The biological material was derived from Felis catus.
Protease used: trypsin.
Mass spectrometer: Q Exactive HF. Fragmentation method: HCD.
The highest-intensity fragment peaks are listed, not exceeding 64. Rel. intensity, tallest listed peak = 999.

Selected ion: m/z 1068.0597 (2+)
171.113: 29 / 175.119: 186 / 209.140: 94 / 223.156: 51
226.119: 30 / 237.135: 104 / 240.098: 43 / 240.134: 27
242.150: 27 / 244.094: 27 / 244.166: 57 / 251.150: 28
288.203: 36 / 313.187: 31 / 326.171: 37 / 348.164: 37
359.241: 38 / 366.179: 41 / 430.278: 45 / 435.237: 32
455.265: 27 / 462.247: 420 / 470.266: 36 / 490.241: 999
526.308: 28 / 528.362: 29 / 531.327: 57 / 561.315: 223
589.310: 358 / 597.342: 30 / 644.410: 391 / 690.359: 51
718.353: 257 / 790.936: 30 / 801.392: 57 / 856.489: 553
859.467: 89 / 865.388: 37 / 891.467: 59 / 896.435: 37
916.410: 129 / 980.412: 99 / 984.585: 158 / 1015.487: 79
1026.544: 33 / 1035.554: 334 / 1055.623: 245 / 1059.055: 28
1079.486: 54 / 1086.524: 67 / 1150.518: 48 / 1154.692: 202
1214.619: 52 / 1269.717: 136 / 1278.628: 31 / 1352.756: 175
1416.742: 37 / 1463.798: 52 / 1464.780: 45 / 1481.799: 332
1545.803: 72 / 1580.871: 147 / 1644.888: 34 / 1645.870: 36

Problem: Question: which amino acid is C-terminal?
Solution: That is arginine (R).

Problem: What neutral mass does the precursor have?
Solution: The calculation (m/z − 1.00728) × 2 returns 2134.105 Da.

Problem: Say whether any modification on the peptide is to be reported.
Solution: Negative.

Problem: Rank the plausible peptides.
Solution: {"QQIHVEMDVAKPDLTAALR": "99%"}

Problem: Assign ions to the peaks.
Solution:
ion	m/z
internal VA	171.113
y1	175.119
internal HV-CO	209.140
internal IH-CO	223.156
internal HV	237.135
b2-NH3	240.098
internal QI	242.150
internal IH	251.150
y2	288.203
internal PDL	326.171
y3	359.241
internal HVE	366.179
y4	430.278
b4-NH3	490.241
y5	531.327
b5-NH3	589.310
y6	644.410
b6-NH3	718.353
y8	856.489
y9	984.585
y10	1055.623
prec-H2O 2+	1059.055
y11	1154.692
y12	1269.717